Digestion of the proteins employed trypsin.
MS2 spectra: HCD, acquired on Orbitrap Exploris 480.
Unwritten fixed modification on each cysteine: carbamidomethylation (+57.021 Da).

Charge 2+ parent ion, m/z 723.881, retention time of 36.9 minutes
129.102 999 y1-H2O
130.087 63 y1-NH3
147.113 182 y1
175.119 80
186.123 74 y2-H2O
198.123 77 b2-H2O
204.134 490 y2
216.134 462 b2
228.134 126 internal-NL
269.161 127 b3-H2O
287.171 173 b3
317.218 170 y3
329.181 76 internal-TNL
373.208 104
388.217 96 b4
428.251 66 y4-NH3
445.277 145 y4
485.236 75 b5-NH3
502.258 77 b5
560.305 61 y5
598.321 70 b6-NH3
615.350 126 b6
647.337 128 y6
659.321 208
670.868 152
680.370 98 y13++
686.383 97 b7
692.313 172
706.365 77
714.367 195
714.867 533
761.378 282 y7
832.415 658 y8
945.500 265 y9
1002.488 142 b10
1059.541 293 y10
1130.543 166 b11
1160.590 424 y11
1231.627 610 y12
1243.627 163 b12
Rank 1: SKATNLANSDQIGK
How sure: 99%
Modified residues: none; Chemical formula: C59H103N19O23; Bond coverage: 13 of 13; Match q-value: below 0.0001; Observed mass: 1445.747 Da; Residues the ladder does not order: none